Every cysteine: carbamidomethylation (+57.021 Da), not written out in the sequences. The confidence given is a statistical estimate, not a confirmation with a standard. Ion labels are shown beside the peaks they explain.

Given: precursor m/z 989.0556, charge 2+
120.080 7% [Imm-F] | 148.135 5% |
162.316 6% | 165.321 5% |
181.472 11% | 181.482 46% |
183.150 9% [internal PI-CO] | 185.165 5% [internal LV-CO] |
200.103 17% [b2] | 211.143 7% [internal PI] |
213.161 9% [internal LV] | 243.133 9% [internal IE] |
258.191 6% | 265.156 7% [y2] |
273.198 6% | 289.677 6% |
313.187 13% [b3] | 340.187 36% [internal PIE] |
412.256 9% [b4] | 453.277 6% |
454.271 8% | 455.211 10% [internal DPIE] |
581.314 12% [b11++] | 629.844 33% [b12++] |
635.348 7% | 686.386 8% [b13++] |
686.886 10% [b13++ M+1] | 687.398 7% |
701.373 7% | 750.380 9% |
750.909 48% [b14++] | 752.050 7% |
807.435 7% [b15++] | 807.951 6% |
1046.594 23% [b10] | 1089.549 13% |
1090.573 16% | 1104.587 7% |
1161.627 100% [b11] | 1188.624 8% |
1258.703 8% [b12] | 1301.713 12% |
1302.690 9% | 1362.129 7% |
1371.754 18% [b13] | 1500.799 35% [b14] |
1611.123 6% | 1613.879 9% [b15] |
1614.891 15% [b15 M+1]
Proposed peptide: AQLVVIAHDVDPIELVVF (0.99)
Modifications: none
Molecular formula: C93H149N21O26
Precursor mass error: -0.8 ppm
Backbone bonds with an ion: 10 of 17
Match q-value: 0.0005
Protein's organism: Homo sapiens
Observed mass: 1976.097 Da
Order not fixed by the main ion series: A1-Q2, V5-V10, V17-F18

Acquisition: The analysed material came from Homo sapiens. The sample: strain: HEK293T; material: cells; genotype: overexpression of FLAG-tagged LARS; extract: anti-FLAG affinity purification, in-gel digest of LARS band. Protein digestion was performed with trypsin. What were the spectra measured on? Orbitrap Eclipse.